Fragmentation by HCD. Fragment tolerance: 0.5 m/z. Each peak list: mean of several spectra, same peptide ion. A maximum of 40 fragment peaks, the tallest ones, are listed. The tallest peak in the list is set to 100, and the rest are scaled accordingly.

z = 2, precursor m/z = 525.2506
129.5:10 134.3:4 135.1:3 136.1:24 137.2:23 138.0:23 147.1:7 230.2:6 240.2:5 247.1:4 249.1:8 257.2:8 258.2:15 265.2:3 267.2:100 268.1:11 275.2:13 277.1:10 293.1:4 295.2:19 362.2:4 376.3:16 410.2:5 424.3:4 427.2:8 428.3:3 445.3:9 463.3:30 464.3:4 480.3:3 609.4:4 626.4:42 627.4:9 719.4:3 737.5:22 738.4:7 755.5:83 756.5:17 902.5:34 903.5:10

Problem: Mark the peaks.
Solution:
m/z 136.1: Imm-Y
m/z 147.1: y1
m/z 257.2: y2-H2O
m/z 258.2: y2-NH3
m/z 267.2: a2
m/z 275.2: y2
m/z 277.1: b2-H2O
m/z 295.2: b2
m/z 376.3: y3
m/z 424.3: b3
m/z 445.3: y4-H2O
m/z 463.3: y4
m/z 464.3: y4 isotope
m/z 609.4: y5-NH3
m/z 626.4: y5
m/z 627.4: y5 isotope
m/z 737.5: y6-H2O
m/z 755.5: y6
m/z 756.5: y6 isotope
m/z 902.5: y7

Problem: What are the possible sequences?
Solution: FFEYSTQK
Assignment confidence: 99%

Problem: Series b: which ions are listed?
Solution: b2 and b3.

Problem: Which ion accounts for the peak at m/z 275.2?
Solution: The annotation at m/z 275.2 is y2, which stands for the last 2 residues (QK), charge 1+.

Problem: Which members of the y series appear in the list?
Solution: y1, y2, y3, y4, y5, y6 and y7.

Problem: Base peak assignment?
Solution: You are looking at a2 at m/z 267.2, which corresponds to the first 2 residues (FF), charge 1+, minus CO.